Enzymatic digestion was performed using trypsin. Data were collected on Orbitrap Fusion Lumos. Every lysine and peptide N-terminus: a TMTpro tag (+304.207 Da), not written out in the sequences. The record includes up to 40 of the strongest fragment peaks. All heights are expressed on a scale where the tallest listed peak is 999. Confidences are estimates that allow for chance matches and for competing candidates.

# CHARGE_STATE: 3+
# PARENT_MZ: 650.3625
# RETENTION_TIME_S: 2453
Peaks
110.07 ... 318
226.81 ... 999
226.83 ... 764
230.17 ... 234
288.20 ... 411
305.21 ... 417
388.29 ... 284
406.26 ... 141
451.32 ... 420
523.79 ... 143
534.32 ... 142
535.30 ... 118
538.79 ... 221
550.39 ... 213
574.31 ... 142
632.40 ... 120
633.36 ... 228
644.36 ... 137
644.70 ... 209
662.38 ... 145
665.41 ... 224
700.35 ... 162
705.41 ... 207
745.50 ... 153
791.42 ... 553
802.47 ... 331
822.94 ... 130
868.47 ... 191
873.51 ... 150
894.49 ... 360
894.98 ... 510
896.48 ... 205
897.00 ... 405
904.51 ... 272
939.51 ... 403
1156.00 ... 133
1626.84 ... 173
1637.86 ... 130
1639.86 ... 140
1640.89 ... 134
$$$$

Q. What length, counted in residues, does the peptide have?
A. Length: 12 residues.

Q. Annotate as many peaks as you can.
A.
y1 451.32
y2 550.39
y3 665.41
y4 802.47
y5 873.51
b2 535.30
b4 705.41
b5 868.47
b6 939.51
b7++ 538.79
b8++ 574.31
b10++ 700.35
a1 406.26
parent-H2O+++ 644.36
H immonium 110.07
tag ion 305.21
parent-H2O+++ isotope 644.70

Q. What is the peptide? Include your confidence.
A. ETVAYAHAHDVK
How sure: confident